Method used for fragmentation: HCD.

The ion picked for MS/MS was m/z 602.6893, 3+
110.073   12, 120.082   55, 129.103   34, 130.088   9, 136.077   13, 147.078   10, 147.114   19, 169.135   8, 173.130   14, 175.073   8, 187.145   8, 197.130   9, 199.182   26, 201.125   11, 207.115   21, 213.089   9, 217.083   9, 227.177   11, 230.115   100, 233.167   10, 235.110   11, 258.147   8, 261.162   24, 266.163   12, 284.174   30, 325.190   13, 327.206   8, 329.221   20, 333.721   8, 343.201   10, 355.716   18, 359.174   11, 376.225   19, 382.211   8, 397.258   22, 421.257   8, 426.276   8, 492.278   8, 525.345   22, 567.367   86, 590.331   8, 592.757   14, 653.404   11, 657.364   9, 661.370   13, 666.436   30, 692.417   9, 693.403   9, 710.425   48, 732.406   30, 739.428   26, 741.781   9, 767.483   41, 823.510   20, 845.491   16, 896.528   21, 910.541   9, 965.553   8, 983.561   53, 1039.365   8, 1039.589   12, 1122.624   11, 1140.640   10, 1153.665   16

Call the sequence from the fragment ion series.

A neutral mass of 1805.046 Da follows from the precursor at m/z 602.6893 with charge 3+.

y ladder from the C-terminus, baseline water + proton = 19.018:
y1 147.114: +128.096 = K
y2 284.174: +137.060 = H
y3 397.258: +113.084 = L/I
y5 567.367: +170.109 = a gap consistent with A + V, or G + L/I
y6 666.436: +99.069 = V
y7 767.483: +101.047 = T
y8 896.528: +129.045 = E
y9 983.561: +87.033 = S
y11 1153.665: +170.104 = a gap consistent with A + V, or G + L/I
Step from the final y ion to the whole peptide (MH+): 652.39 = residues not identified by this step

For the b series, read from the N-terminus and start from a proton (1.007):
b(n) 329.221: +328.214 = residues not identified by this step
b(n) 426.276: +97.055 = P
b(n) 525.345: +99.069 = V
b(n) 653.404: +128.059 = Q
b(n) 710.425: +57.021 = G
b(n) 823.510: +113.085 = L/I
b(n) 910.541: +87.031 = S
b(n) 1039.589: +129.048 = E
b(n) 1140.640: +101.051 = T

From these steps alone: [328.214 Da]PVQGLSETV[170.109 Da]LHK. Each L may be isoleucine.

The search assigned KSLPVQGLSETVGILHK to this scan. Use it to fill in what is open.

Gap 328.214 -> KSL (328.211)
Gap 170.109 -> GI (170.106)
Its calculated mass is 1805.041 Da, and the precursor gives 1805.046.

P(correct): 99%
Identified fragments:
y5 567.37
y9 983.56
b7 710.43
y7 767.48
y1-H2O 129.10
y6 666.44
y2 284.17
int. IL-CO 199.18
y14^2 739.43
y3 397.26
b5 525.35
y8 896.53
b3 329.22
b8 823.51
y1 147.11
b7^2 355.72
y11 1153.67
int. SL-CO 173.13
int. PVQ 325.19
b10 1039.59
imm H 110.07
y2-H2O 266.16
b6 653.40
int. IL 227.18
b11-H2O 1122.62
int. SL 201.13
b11 1140.64
int. SE 217.08
y1-NH3 130.09
b9 910.54
b7-H2O 692.42
int. PV 197.13
b7-NH3 693.40
y9-H2O 965.55
b4 426.28
int. PV-CO 169.14
int. GILH 421.26
y6^2 333.72
int. GLS 258.15
int. PVQG 382.21
b6^2 327.21